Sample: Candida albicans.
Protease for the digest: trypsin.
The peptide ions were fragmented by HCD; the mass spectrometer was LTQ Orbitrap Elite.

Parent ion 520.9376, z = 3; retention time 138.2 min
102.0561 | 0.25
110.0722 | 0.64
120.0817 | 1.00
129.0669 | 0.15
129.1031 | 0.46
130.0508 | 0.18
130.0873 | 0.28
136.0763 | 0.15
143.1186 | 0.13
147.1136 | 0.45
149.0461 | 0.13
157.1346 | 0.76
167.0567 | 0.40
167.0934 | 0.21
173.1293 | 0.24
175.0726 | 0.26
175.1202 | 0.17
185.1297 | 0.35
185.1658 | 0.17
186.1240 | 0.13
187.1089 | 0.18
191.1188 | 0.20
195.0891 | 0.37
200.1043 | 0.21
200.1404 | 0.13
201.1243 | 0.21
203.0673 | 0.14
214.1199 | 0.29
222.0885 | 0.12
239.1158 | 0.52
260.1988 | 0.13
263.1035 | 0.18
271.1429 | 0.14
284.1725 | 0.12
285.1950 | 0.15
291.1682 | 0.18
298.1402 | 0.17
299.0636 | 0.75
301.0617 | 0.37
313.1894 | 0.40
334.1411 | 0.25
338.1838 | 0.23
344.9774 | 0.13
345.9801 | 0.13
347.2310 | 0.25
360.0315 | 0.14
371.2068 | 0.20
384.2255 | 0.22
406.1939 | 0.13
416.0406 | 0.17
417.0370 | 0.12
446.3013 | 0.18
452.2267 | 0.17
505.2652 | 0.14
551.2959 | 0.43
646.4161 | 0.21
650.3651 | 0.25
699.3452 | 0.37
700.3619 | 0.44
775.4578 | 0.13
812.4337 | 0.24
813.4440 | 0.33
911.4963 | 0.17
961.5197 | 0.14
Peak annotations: E immonium (102.0561), H immonium (110.0722), F immonium (120.0817), y1-H2O (129.1031), y1-NH3 (130.0873), y1 (147.1136), a2 (175.0726), b2 (203.0673), y2 (284.1725), b3-H2O (298.1402), int. AFD (334.1411), y3 (371.2068), y9-H2O 2+ (505.2652), y6 (700.3619), y7 (813.4440)
Shortlist:
1) DSLAFDVISEISHK, probability 90%
Calculated mass: 1559.7831 Da | Mass error: +5.0 ppm | Cleavages seen: 6 of 13 | Protein match: Virulence protein SSD1 (SSD1, Q5AK62) | Organism: Candida albicans | Measured neutral mass: 1559.791 Da
Likely co-fragmented peptide: THVNVVVIGHVDSGK (3+), giving b2 (239.1158), y3 (291.1682), b3 (338.1838), y4 (406.1939), b4 (452.2267), b5 (551.2959), b6 (650.3651), y7 (699.3452), y8 (812.4337), y9 (911.4963)